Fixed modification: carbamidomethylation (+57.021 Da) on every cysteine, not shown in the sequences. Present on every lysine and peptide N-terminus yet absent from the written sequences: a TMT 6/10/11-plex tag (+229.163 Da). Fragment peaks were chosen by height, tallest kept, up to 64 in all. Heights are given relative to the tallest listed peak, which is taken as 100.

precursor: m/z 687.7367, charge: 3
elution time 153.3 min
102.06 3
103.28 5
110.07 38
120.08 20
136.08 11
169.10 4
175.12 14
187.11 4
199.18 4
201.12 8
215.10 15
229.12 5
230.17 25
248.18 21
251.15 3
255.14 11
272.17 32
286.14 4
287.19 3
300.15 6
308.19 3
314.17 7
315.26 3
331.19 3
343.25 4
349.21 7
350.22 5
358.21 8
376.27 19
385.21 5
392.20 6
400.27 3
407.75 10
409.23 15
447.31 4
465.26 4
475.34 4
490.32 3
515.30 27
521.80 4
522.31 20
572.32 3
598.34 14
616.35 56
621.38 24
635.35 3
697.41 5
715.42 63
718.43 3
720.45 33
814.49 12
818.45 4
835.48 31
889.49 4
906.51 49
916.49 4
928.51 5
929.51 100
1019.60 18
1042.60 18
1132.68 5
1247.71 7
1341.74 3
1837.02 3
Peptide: GLDTVVDLLADVVLHPR
Chance of being right: 99%
Chemical formula: C90[13C]4H158N23[15N]O27 | Intensity explained: 81% | Cleavages seen: 16 of 16 | Precursor neutral mass: 2060.188 Da
What each peak is: {"110.07": "imm. H", "175.12": "y1", "187.11": "internal VD-CO", "201.12": "internal TV", "215.10": "internal VD", "229.12": "internal LD", "230.17": "tag ion", "251.15": "internal LH", "255.14": "y2-NH3", "272.17": "y2", "286.14": "internal ADV", "287.19": "b1", "300.15": "internal LAD", "314.17": "internal VVD", "350.22": "internal VLH", "385.21": "internal ADVV", "392.20": "y3-NH3", "400.27": "b2", "409.23": "y3", "515.30": "b3", "522.31": "y4", "598.34": "b4-H2O", "616.35": "b4", "621.38": "y5", "697.41": "b5-H2O", "715.42": "b5", "720.45": "y6", "814.49": "b6", "818.45": "y7-NH3", "835.48": "y7", "889.49": "y8-NH3", "906.51": "y8", "929.51": "b7", "1019.60": "y9", "1042.60": "b8", "1132.68": "y10", "1247.71": "y11", "1341.74": "b11"}

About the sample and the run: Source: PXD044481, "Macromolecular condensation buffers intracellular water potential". Origin (species): Mus musculus. The sample: material: primary lung fibroblasts; tmt channels: control, hypoosmotic, hyperosmotic, low temperature, high temperature (duplicates) mixed in one run. Proteolysis: trypsin. The instrument was Q Exactive, and the fragmentation method was HCD.